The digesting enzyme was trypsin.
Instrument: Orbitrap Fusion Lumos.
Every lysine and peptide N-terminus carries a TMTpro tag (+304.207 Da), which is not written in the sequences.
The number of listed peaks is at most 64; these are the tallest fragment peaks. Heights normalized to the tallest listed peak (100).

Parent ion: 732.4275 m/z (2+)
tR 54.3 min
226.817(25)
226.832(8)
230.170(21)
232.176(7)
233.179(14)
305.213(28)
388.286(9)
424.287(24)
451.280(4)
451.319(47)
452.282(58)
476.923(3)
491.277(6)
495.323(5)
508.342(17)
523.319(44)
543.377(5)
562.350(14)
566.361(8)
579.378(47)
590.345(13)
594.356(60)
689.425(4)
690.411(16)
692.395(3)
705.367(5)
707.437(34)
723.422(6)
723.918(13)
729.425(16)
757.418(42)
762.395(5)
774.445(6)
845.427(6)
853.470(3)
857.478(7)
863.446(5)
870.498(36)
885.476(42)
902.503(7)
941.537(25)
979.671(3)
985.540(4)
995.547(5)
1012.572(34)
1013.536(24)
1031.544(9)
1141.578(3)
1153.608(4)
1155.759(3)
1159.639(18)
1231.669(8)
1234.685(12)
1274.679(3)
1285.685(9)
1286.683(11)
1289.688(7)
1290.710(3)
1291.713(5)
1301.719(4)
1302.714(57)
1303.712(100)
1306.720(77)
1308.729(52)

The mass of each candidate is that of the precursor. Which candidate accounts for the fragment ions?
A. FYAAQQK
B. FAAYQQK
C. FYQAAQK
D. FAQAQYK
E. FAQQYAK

Answer B: FAAYQQK. The counts of b and y ions that match are 8 for A, 12 for B, 6 for C, 6 for D and 6 for E.

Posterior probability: 99%
Assignments:
y1	451.319
y2	579.378
y3	707.437
y4	870.498
y5	941.537
y6	1012.572
b1	452.282
b2	523.319
b3	594.356
b4	757.418
b5	885.476
b6	1013.536
y2-NH3	562.350
y3-H2O	689.425
y3-NH3	690.411
y4-NH3	853.470
a1	424.287
a2	495.323
a3	566.361
a4	729.425
a5	857.478
a6	985.540
parent-H2O++	723.422
parent-NH3++	723.918
tag ion	305.213